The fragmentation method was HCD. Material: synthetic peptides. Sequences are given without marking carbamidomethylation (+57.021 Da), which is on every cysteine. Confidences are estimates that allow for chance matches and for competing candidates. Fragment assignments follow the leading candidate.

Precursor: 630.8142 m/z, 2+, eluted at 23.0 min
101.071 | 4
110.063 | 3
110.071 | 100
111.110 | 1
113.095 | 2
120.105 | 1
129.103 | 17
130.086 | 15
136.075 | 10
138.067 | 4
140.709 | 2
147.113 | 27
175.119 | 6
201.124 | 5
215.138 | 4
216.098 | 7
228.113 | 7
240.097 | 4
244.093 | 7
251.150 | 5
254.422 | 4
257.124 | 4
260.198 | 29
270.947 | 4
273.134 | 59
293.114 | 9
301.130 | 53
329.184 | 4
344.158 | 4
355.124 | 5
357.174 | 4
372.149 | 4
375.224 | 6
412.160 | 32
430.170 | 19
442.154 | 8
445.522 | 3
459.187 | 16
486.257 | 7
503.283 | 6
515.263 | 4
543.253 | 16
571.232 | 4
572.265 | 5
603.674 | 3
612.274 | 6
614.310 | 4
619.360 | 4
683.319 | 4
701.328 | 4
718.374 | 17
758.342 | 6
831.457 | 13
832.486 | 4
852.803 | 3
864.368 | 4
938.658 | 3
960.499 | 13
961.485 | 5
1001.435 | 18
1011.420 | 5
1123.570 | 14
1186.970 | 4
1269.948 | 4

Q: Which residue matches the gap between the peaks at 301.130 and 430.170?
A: The separation is 129.040, consistent with glutamate (E) at residue mass 129.043.

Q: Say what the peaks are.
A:
- y1+ +K, 147.113
- y2+ +I, 260.198
- y3+ +D, 375.224
- y4+ +Q, 503.283
- y6+ +SQ, 718.374
- y7+ +I, 831.457
- y8+ +E, 960.499
- y9+ +Y, 1123.570
- b2+ +HY, 301.130
- b3+ +E, 430.170
- b4+ +I, 543.253
- b6+ +SQ, 758.342
- b8+ +QD, 1001.435
- y1-H2O+, 129.103
- y1-NH3+, 130.086
- y4-NH3+, 486.257
- y5-NH3+, 614.310
- b3-H2O+, 412.160
- b5-H2O+, 612.274
- a2+, 273.134
- a4+, 515.263
- internal IS, 201.124
- internal SQ, 216.098
- internal QD, 244.093
- internal QQ, 257.124
- internal YE, 293.114
- internal ISQ, 329.184
- internal SQQ, 344.158
- internal QQD, 372.149
- internal SQQD, 459.187
- imm Q, 101.071
- imm H, 110.071
- imm Y, 136.075

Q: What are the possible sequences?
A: {"HYEISQQDIK": "99%"}

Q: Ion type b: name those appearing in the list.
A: b2, b3, b4, b6 and b8.

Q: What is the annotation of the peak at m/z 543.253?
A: For m/z 543.253, the assignment is b4+: the first 4 residues (HYEI), charge 1+.

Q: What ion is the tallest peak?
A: m/z 110.071 = imm H; the immonium ion of histidine.

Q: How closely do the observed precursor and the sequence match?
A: Taking 630.8146 as the calculated m/z, the error equals -0.6 ppm.